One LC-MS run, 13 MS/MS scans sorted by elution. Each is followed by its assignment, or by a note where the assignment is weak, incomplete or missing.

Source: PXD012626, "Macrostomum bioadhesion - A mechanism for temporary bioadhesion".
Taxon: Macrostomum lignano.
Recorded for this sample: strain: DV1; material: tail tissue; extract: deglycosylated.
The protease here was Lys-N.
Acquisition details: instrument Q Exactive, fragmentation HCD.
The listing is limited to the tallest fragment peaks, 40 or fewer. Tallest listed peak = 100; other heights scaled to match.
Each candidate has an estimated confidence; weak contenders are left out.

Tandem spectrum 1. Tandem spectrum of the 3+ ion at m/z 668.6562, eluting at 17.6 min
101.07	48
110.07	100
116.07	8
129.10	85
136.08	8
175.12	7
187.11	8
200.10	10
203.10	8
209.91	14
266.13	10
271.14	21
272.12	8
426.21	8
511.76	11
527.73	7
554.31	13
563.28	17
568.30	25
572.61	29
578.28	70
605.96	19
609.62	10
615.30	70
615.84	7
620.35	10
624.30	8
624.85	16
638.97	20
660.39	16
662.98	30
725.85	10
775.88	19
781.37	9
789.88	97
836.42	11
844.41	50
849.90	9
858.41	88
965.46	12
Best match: KSRFSTEEEREAQHQAA
Assignment confidence: 90%
Modified residues: none; Share of listed intensity explained: 44%; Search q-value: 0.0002; Neutral mass: 2002.947 Da
Ions assigned: 110.07 is Imm-H, 789.88 is b13(2+), 858.41 is b14(2+), 101.07 is Imm-Q, 662.98 is prec-NH3(3+), 271.14 is y3-H2O, 965.46 is b8, 836.42 is b7, 725.85 is b12(2+), 849.90 is b14-NH3(2+), 781.37 is b13-NH3(2+), 426.21 is y4, 272.12 is y3-NH3

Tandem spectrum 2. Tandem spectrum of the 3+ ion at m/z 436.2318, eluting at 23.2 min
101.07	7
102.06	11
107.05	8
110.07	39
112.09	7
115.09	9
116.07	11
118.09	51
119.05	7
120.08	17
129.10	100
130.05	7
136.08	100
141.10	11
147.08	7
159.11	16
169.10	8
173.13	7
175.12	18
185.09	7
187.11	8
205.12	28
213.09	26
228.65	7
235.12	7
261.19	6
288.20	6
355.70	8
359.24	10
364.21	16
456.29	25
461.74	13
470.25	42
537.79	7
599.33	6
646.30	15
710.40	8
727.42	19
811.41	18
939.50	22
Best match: KSLRAGNPDYSV
Assignment confidence: 90%
Modified residues: none; Share of listed intensity explained: 48%; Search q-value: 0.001; Neutral mass: 1305.674 Da
Ions assigned: 136.08 is Imm-Y, 118.09 is y1, 470.25 is b9(2+), 205.12 is y2, 213.09 is internal PD, 939.50 is b9, 727.42 is b7, 364.21 is b7(2+), 461.74 is b9-NH3(2+), 710.40 is b7-NH3, 187.11 is y2-H2O, 355.70 is b7-NH3(2+), 185.09 is internal PD-CO, 112.09 is Imm-R-NH3

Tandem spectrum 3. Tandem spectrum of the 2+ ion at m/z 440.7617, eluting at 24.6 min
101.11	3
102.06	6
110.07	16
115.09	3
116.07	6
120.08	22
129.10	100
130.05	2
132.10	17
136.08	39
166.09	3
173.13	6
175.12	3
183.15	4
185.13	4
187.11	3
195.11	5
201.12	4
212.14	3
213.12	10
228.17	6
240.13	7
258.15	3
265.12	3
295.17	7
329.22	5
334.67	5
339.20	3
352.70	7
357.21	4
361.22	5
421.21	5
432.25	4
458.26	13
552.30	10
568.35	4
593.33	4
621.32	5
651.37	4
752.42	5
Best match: KTVKEYL
Assignment confidence: 99%
Modified residues: none; Share of listed intensity explained: 38%; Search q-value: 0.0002; Neutral mass: 879.509 Da
Ions assigned: 136.08 is Imm-Y, 132.10 is y1, 458.26 is internal TVKE, 552.30 is y4, 213.12 is b2-NH3, 295.17 is y2, 102.06 is Imm-E, 752.42 is y6, 329.22 is b3, 421.21 is internal KEY, 357.21 is internal VKE, 651.37 is y5, 568.35 is b5-H2O, 432.25 is prec-NH3(2+), 101.11 is a1, 212.14 is b2-H2O, 339.20 is internal VKE-H2O

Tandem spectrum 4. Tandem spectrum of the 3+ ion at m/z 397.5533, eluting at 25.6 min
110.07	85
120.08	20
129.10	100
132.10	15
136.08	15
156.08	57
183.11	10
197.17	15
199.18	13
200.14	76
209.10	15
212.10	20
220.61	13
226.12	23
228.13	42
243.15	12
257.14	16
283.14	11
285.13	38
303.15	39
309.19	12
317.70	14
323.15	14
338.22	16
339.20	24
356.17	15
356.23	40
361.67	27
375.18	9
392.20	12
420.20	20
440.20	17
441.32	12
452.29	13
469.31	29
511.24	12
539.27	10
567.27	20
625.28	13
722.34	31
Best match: KNIIPNAHFH
Assignment confidence: 99%
Modified residues: none; Share of listed intensity explained: 76%; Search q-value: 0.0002; Neutral mass: 1189.638 Da
Ions assigned: 110.07 is Imm-H, 200.14 is internal NI-CO, 156.08 is y1, 228.13 is internal NI, 356.23 is b3, 303.15 is y2, 285.13 is y2-H2O, 722.34 is y6, 469.31 is b4, 361.67 is y6(2+), 339.20 is b3-NH3, 226.12 is b2-NH3, 212.10 is internal PN, 567.27 is internal PNAHF, 120.08 is Imm-F, 420.20 is internal PNAH, 440.20 is y3, 338.22 is b3-H2O, 356.17 is internal AHF, 209.10 is internal AH, 323.15 is internal NAH, 452.29 is b4-NH3, 625.28 is y5, 220.61 is y3(2+), 243.15 is b2, 441.32 is a4, 511.24 is y4, 283.14 is internal PNA

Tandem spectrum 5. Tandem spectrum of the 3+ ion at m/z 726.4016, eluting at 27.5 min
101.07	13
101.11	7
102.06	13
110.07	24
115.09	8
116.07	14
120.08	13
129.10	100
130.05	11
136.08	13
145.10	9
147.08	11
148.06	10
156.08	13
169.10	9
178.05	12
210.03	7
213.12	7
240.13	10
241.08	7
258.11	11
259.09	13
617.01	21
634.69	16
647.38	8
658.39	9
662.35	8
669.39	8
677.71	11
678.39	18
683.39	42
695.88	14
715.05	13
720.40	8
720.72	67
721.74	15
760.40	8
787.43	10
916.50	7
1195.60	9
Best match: KAEHAREIALRDELIRQE
Assignment confidence: 60%
Neutral mass: 2176.183 Da
Ions assigned: 720.72 is prec-NH3(3+), 110.07 is Imm-H, 617.01 is y15(3+), 678.39 is y11(2+), 695.88 is b12(2+), 259.09 is y2-NH3, 101.07 is Imm-Q, 102.06 is Imm-E, 258.11 is y2-H2O, 130.05 is y1-H2O, 148.06 is y1, 787.43 is y6, 658.39 is y5, 720.40 is prec-H2O(3+), 760.40 is b13(2+), 916.50 is y15-NH3(2+), 101.11 is a1

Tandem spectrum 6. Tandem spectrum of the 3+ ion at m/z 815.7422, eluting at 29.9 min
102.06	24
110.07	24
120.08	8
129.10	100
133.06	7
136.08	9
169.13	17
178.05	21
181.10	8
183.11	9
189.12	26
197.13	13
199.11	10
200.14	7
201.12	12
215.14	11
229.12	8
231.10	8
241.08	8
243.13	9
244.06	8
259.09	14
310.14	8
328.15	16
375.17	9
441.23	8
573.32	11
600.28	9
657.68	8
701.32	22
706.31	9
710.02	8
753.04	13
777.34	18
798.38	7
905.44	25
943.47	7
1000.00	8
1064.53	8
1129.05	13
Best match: KMDTTEAKPVAEEKPTEIEEVA
Assignment confidence: 90%
Modified residues: none; Share of listed intensity explained: 30%; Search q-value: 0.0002; Source protein: Uncharacterized protein (BOX15_Mlig010688g1, A0A267DVS2); Residues: 92-113; Neutral mass: 2444.205 Da
Ions assigned: 189.12 is y2, 905.44 is b8, 102.06 is Imm-E, 777.34 is b7, 328.15 is internal PTE, 1129.05 is b20(2+), 375.17 is b3, 706.31 is b6, 310.14 is internal PTE-H2O, 1064.53 is b19(2+), 441.23 is internal PTEI, 943.47 is b17(2+)

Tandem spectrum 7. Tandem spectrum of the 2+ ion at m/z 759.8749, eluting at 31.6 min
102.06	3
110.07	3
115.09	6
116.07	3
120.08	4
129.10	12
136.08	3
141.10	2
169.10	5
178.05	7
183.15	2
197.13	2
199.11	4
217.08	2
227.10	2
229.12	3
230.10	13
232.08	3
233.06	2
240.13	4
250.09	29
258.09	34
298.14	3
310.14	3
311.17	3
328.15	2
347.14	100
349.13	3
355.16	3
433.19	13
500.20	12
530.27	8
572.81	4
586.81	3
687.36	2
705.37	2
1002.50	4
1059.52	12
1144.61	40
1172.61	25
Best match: KRGEFSPAEGIPC(cam)A
Assignment confidence: 90%
Modified residues: carbamidomethylation on C13; Share of listed intensity explained: 76%; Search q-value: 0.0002; Neutral mass: 1517.735 Da
Ions assigned: 347.14 is y3, 1144.61 is a11, 258.09 is internal PC(cam), 250.09 is y2, 1172.61 is b11, 230.10 is internal PC(cam)-CO, 1059.52 is b10, 530.27 is b10(2+), 169.10 is internal PA, 120.08 is Imm-F, 1002.50 is b9, 586.81 is b11(2+), 232.08 is y2-H2O, 355.16 is internal PAEG, 102.06 is Imm-E, 298.14 is internal PAE, 687.36 is b6-H2O, 141.10 is internal PA-CO, 705.37 is b6

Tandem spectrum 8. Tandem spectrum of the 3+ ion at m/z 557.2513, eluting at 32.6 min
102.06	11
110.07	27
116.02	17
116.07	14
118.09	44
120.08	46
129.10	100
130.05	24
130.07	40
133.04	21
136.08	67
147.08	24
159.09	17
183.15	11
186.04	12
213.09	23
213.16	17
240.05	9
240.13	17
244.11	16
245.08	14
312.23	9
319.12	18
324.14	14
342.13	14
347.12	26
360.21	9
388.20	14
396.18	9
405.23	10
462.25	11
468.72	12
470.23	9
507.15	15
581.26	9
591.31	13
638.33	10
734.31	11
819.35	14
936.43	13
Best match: KVC(cam)WC(cam)PDEKEGYV
Assignment confidence: 90%
Modified residues: carbamidomethylation on C3 and carbamidomethylation on C5; Share of listed intensity explained: 32%; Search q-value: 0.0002; Neutral mass: 1668.732 Da
Ions assigned: 136.08 is Imm-Y, 118.09 is y1, 133.04 is Imm-C(cam), 159.09 is Imm-W, 507.15 is internal C(cam)WC(cam), 342.13 is internal PDE, 388.20 is b3, 936.43 is y8, 468.72 is y8(2+), 102.06 is Imm-E, 734.31 is b5, 360.21 is a3, 470.23 is internal PDEK

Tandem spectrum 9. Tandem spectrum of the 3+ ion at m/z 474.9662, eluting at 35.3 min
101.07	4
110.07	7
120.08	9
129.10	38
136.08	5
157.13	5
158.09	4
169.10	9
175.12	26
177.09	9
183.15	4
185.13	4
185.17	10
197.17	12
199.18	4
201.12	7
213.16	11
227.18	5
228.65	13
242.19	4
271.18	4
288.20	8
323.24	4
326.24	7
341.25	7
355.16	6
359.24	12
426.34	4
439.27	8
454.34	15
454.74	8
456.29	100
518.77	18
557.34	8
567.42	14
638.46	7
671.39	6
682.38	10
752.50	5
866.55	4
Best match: KLVILANNTPALR
Assignment confidence: 99%
Modified residues: none; Share of listed intensity explained: 69%; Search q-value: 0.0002; Source protein: Large ribosomal subunit protein eL30 (BOX15_Mlig031765g3, A0A267H548); Residues: 45-57; Neutral mass: 1421.877 Da
Ions assigned: 456.29 is y4, 175.12 is y1, 454.34 is b4, 567.42 is b5, 228.65 is y4(2+), 359.24 is y3, 213.16 is internal LV, 185.17 is internal LV-CO, 169.10 is internal PA, 288.20 is y2, 439.27 is y4-NH3, 557.34 is y5, 341.25 is b3, 638.46 is b6, 326.24 is internal LVI, 671.39 is y6, 752.50 is b7, 227.18 is internal IL, 157.13 is internal LA-CO, 426.34 is a4, 199.18 is internal IL-CO, 866.55 is b8, 271.18 is y2-NH3, 185.13 is internal LA, 158.09 is y1-NH3, 323.24 is b3-H2O, 242.19 is b2

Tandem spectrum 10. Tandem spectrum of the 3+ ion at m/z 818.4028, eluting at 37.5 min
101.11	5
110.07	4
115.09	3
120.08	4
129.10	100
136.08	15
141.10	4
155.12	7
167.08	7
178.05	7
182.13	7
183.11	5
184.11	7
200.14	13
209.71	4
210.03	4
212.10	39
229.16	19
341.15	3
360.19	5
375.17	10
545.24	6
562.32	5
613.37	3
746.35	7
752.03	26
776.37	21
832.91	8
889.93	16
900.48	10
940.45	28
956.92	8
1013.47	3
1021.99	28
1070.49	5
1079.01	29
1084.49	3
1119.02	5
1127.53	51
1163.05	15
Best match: KAPNYTNLGC(cam)YRDTGERDLPL
Assignment confidence: 99%
Modified residues: carbamidomethylation on C10; Share of listed intensity explained: 67%; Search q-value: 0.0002; Neutral mass: 2452.187 Da
Ions assigned: 1127.53 is y19(2+), 212.10 is internal PN, 1079.01 is y18(2+), 1021.99 is y17(2+), 940.45 is y16(2+), 752.03 is y19(3+), 776.37 is y13(2+), 229.16 is y2, 889.93 is y15(2+), 136.08 is Imm-Y, 1163.05 is y20(2+), 200.14 is b2, 375.17 is internal PNY, 900.48 is y8, 832.91 is y14(2+), 182.13 is b2-H2O, 184.11 is internal PN-CO, 1119.02 is y19-NH3(2+), 183.11 is b2-NH3, 1070.49 is y18-NH3(2+), 101.11 is a1, 1013.47 is y17-NH3(2+), 613.37 is y5

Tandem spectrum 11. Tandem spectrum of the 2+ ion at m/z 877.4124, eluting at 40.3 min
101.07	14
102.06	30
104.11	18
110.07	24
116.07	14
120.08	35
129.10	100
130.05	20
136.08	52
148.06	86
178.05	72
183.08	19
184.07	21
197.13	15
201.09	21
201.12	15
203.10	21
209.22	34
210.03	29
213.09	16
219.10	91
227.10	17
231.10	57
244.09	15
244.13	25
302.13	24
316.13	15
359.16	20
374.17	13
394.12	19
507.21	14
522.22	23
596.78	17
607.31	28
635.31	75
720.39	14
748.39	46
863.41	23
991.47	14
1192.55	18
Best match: KDDYILDQNSLTEAE
Assignment confidence: 99%
Modified residues: none; Share of listed intensity explained: 67%; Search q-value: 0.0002; Neutral mass: 1752.810 Da
Ions assigned: 219.10 is y2, 148.06 is y1, 635.31 is b5, 231.10 is internal TE, 136.08 is Imm-Y, 748.39 is b6, 102.06 is Imm-E, 607.31 is a5, 244.13 is b2, 302.13 is internal TEA, 863.41 is b7, 522.22 is b4, 203.10 is internal TE-CO, 201.09 is y2-H2O, 359.16 is b3, 130.05 is y1-H2O, 394.12 is internal DDY, 1192.55 is b10, 227.10 is b2-NH3, 596.78 is b10(2+), 213.09 is internal TE-H2O, 201.12 is internal SL, 244.09 is internal DQ, 720.39 is a6, 101.07 is Imm-Q, 507.21 is internal DDYI, 991.47 is b8

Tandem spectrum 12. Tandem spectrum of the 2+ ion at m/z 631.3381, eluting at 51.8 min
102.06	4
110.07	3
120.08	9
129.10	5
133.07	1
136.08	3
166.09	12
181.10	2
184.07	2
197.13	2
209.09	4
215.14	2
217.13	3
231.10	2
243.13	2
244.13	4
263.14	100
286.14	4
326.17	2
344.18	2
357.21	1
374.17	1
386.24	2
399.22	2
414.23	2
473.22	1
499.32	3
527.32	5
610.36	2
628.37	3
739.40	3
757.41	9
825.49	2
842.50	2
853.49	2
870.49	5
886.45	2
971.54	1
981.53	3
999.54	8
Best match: KDGLLTEIEPF
Assignment confidence: 99%
Modified residues: none; Share of listed intensity explained: 86%; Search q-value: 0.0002; Neutral mass: 1260.662 Da
Ions assigned: 263.14 is y2, 166.09 is y1, 120.08 is Imm-F, 757.41 is b7, 999.54 is b9, 870.49 is b8, 527.32 is b5, 102.06 is Imm-E, 244.13 is b2, 286.14 is internal DGL, 739.40 is b7-H2O, 499.32 is a5, 628.37 is b6, 981.53 is b9-H2O, 344.18 is internal LTE, 610.36 is b6-H2O, 231.10 is internal TE, 243.13 is internal EI, 414.23 is b4, 842.50 is a8, 215.14 is internal LT, 386.24 is a4, 399.22 is internal DGLL, 197.13 is internal LT-H2O, 326.17 is internal LTE-H2O, 473.22 is internal TEIE, 374.17 is y3-H2O, 971.54 is a9

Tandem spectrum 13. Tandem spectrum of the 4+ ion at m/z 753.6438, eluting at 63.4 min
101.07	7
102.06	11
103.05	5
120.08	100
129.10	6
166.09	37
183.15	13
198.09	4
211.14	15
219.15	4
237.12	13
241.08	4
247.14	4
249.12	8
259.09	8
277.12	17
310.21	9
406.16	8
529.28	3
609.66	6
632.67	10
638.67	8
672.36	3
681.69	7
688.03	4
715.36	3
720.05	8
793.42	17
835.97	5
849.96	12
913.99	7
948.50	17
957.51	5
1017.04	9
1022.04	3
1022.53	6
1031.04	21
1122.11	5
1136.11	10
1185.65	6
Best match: KDSGRDLVRLTESQLQSFPIVFEEAF
Assignment confidence: 90%
Modified residues: none; Share of listed intensity explained: 87%; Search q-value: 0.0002; Neutral mass: 3010.546 Da
Ions assigned: 120.08 is Imm-F, 166.09 is y1, 1031.04 is b18(2+), 277.12 is internal FE, 793.42 is b14(2+), 948.50 is b17-H2O(2+), 211.14 is internal PI, 237.12 is y2, 183.15 is internal PI-CO, 849.96 is b15(2+), 102.06 is Imm-E, 1136.11 is b20(2+), 310.21 is internal PIV, 720.05 is b19(3+), 406.16 is internal FEE, 259.09 is internal EE, 638.67 is b17(3+), 249.12 is internal FE-CO, 101.07 is Imm-Q, 913.99 is b16(2+), 1022.53 is b18-NH3(2+), 1185.65 is b21(2+), 609.66 is b16(3+), 957.51 is b17(2+), 219.15 is internal VF-CO, 241.08 is internal EE-H2O, 247.14 is internal VF, 1022.04 is b18-H2O(2+), 529.28 is b14(3+), 715.36 is internal PIVFEE